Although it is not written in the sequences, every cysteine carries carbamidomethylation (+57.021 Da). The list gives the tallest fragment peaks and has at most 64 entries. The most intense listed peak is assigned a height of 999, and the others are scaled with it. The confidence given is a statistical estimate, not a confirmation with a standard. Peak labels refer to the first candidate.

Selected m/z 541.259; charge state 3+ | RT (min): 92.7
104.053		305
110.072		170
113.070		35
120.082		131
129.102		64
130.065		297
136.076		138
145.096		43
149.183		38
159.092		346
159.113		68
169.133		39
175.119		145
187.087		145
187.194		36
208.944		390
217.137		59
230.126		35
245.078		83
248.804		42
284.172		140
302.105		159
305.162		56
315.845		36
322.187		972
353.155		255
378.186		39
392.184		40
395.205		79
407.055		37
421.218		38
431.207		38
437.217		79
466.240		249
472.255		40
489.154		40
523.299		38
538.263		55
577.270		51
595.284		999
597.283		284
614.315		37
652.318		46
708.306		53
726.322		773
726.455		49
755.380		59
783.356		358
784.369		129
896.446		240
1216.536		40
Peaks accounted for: y1+ +R 175.119 | y2+ +F 322.187 | y3+ +D 437.217 | y4+ +T 538.263 | y5+ +G 595.284 | y6+ +M 726.322 | b3+ +TNH 353.155 | b4+ +I 466.240 | b5+ +M 597.283 | b6+ +W 783.356 | b6++ 392.184 | b7+ +L 896.446 | y2-NH3+ 305.162 | y5-H2O+ 577.270 | y6-H2O+ 708.306 | imm(M) 104.053 | imm(H) 110.072 | imm(F) 120.082 | imm(W) 159.092
Proposed peptide: TNHIMWLMGTDFR, 0.99
Mods: none; Explained intensity: 68%; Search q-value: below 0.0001; Neutral mass: 1620.755 Da; Order not shown by the fragments: T1-H3

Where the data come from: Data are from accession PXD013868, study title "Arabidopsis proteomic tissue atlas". This one is from Arabidopsis thaliana. Sample conditions: strain: Columbia-0; genotype: wild type. Peptides were produced with trypsin as the protease. Spectra were acquired by HCD fragmentation; the instrument was Q Exactive HF.